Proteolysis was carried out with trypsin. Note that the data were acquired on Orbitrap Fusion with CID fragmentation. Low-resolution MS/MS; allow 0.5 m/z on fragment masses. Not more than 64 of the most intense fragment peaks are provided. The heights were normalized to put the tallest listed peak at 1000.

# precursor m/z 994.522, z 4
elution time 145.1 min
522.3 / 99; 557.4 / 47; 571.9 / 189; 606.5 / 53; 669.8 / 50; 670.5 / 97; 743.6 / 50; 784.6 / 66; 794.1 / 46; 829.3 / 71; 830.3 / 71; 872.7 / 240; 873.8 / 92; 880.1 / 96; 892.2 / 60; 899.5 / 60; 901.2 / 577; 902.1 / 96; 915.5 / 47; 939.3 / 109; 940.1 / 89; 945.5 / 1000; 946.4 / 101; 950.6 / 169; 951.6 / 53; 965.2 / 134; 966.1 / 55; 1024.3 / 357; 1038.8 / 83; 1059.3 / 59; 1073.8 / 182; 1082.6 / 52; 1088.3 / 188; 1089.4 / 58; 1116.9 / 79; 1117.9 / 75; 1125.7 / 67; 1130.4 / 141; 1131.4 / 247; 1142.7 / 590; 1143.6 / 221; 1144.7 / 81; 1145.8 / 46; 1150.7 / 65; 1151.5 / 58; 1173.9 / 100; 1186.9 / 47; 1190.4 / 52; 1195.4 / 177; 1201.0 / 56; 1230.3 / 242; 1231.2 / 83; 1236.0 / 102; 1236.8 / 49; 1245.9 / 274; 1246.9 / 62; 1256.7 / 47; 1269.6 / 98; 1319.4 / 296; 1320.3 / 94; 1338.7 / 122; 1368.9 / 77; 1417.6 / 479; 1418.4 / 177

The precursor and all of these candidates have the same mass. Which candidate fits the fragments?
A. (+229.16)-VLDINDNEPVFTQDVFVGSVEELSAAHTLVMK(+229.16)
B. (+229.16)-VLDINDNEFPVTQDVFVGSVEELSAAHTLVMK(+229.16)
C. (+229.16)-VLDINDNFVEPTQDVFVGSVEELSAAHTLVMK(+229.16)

A = (+229.16)-VLDINDNEPVFTQDVFVGSVEELSAAHTLVMK(+229.16). b and y ion matches: 22 for A, 18 for B and 16 for C.

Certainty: near certain
Marked peaks: 606.5: y3; 872.7: y14^2+; 901.2: y15^2+; 950.6: y16^2+; 1024.3: y17^2+; 1073.8: y18^2+; 1131.4: y19^2+; 1195.4: y20^2+; 1245.9: y21^2+; 1319.4: y22^2+; 880.1: y22^3+; 1368.9: y23^2+; 1417.6: y24^2+; 945.5: y24^3+; 557.4: b3; 670.5: b4; 784.6: b5; 899.5: b6; 1142.7: b8; 571.9: b8^2+; 965.2: b15^2+; 1038.8: b16^2+; 1088.3: b17^2+; 1082.6: y8-17; 1338.7: b10 or b22^2+; 1143.6: b8 13C